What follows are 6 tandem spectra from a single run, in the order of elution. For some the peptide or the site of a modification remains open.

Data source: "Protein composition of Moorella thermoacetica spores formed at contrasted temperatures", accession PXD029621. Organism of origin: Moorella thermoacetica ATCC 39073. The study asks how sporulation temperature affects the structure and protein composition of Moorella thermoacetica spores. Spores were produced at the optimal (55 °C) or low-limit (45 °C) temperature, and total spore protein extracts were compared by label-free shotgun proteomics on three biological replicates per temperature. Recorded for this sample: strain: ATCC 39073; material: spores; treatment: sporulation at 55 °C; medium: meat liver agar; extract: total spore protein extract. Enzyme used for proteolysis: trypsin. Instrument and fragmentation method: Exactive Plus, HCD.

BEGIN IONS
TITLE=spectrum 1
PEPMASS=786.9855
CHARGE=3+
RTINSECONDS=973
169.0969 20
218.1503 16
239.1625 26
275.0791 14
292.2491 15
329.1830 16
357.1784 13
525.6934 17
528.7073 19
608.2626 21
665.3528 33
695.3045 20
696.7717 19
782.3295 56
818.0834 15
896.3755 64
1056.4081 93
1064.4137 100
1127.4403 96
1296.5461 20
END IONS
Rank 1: AKEAC[Carbamidomethyl]ETC[Carbamidomethyl]NPAAC[Carbamidomethyl]NSSTC[Carbamidomethyl]EAK (0.90)
Mods: carbamidomethylation on C5, carbamidomethylation on C8, carbamidomethylation on C13 and carbamidomethylation on C18; Cleavages seen: 9 of 20
Labelled peaks: 218.1503 [y2], 608.2626 [y5], 695.3045 [y6], 782.3295 [y7], 896.3755 [y8], 1056.4081 [y9], 528.7073 [y9++], 1127.4403 [y10], 329.1830 [b3], 1064.4137 [b9], 696.7717 [y13-NH3++], 169.0969 [int(PA)], 275.0791 [int(C[Carbamidomethyl]N)]

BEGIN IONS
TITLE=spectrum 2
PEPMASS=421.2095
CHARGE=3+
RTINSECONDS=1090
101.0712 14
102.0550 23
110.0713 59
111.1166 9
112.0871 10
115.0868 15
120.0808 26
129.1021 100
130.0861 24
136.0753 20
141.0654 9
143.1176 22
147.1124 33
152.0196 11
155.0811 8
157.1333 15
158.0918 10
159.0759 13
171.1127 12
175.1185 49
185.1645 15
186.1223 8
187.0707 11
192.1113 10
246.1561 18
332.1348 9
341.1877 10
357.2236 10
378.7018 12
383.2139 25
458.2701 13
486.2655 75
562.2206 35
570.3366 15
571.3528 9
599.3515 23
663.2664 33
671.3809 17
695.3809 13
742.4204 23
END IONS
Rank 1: unassigned

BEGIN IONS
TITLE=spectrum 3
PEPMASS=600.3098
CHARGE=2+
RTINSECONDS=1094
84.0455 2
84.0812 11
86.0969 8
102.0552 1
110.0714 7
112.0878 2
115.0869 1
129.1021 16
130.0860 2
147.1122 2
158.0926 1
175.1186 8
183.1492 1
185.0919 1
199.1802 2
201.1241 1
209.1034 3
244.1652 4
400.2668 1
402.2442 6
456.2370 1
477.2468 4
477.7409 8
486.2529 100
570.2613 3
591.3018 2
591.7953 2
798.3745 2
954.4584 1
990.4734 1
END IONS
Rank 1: none found

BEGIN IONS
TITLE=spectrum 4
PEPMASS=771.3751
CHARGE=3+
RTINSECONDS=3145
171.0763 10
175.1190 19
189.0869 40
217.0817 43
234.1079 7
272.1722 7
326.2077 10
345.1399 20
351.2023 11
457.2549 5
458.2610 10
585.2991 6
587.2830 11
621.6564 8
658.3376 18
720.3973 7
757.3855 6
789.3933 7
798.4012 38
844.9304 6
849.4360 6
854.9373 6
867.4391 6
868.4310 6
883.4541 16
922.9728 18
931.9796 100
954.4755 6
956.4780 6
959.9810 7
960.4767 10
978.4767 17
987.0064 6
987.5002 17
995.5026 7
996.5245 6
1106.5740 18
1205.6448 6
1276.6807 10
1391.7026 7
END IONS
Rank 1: none found

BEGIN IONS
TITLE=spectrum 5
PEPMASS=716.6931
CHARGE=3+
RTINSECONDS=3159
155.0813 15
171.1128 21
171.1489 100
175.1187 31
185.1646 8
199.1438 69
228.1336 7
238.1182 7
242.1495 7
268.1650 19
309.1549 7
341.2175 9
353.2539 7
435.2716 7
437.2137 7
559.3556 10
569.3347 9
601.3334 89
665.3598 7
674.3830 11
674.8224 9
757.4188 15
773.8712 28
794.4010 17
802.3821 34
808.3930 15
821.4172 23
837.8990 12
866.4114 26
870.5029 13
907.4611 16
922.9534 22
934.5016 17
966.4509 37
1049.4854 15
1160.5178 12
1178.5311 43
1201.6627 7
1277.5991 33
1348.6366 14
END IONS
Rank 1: unassigned

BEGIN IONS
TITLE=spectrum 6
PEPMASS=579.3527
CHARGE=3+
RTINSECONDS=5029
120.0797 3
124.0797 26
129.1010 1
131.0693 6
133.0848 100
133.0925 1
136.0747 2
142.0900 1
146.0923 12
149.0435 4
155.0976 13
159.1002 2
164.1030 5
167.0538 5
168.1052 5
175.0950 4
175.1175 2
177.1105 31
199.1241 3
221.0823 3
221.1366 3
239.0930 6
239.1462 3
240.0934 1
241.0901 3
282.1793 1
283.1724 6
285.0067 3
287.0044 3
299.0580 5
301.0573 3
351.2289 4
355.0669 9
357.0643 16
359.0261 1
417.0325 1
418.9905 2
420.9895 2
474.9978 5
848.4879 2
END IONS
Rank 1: not identified